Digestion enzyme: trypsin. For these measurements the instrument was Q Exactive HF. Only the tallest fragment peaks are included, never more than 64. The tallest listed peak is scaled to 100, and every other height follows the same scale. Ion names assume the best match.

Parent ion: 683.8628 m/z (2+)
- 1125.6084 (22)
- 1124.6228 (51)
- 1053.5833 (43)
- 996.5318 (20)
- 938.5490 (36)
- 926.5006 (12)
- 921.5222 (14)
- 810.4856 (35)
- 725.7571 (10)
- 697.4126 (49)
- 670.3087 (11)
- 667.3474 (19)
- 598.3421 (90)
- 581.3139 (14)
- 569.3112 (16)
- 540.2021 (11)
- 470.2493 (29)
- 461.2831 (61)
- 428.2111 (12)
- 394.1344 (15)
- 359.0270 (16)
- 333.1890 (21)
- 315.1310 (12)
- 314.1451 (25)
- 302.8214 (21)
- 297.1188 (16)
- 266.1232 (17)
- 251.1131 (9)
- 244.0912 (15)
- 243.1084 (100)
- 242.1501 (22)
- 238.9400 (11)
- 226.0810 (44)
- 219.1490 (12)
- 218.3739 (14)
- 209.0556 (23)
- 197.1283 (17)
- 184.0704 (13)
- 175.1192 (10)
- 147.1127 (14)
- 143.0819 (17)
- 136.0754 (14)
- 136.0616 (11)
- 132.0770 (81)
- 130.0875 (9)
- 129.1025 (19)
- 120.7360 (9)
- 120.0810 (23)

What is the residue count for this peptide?
12 amino acid residues.

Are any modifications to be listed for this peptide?
No, none.

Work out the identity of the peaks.
y1-18 = 129.1025, y1-17 = 130.0875, y1 = 147.1127, b2-17 = 226.0810, internal QL = 242.1501, b2 = 243.1084, internal DQ = 244.0912, b3-17 = 297.1188, b3 = 314.1451, internal QAD = 315.1310, internal ADQL = 428.2111, y4 = 461.2831, b5-17 = 540.2021, y5-17 = 581.3139, y5 = 598.3421, b6 = 670.3087, y6 = 697.4126, y7 = 810.4856, y8-17 = 921.5222, y8 = 938.5490, y9 = 1053.5833, y10 = 1124.6228

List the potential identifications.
{"NQADQLVHGTRK": "99%"}

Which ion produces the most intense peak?
Assignment for m/z 243.1084: b2, i.e. the first 2 residues (NQ), charge 1+.

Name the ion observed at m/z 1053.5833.
m/z 1053.5833 corresponds to y9, i.e. the last 9 residues (DQLVHGTRK), charge 1+.